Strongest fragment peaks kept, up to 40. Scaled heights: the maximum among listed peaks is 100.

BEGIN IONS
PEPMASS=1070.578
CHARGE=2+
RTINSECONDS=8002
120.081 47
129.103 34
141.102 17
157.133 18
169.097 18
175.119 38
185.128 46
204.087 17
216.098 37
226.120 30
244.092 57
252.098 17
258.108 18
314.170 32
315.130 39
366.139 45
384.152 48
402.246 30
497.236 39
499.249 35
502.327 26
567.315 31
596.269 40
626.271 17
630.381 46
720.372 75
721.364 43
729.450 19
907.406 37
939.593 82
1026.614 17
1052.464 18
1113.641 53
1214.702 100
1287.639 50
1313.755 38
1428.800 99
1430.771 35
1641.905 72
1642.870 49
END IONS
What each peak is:
| m/z | ion |
|---|---|
| 502.327 | y4 |
| 630.381 | y5 |
| 729.450 | y6 |
| 939.593 | y8 |
| 1026.614 | y9 |
| 1113.641 | y10 |
| 1214.702 | y11 |
| 1313.755 | y12 |
| 1428.800 | y13 |
| 1641.905 | y16 |
| 185.128 | b2 |
| 314.170 | b3 |
| 499.249 | b5 |
| 129.103 | y1-H2O |
| 596.269 | b7-NH3 |
| 157.133 | a2 |
| 216.098 | internal EN-CO |
| 244.092 | internal EN |
| 258.108 | internal QE |
| 315.130 | internal AEN |
| 567.315 | internal PLVQE |
Best candidate: LAENAGGVDVTSSPLVQELLK (prob. 0.99)
Chemical formula: C93H158N24O33
Bonds covered: 12 of 20
Organism: Chlorella vulgaris
Neutral mass: 2139.141 Da

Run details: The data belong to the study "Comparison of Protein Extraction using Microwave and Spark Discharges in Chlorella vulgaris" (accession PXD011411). This sample is of Chlorella vulgaris origin. Experimental condition: material: whole cells; treatment: spark discharge; extract: pellet; time: directly processed. The sample was digested using trypsin. Fragmentation: HCD; instrument: Q Exactive.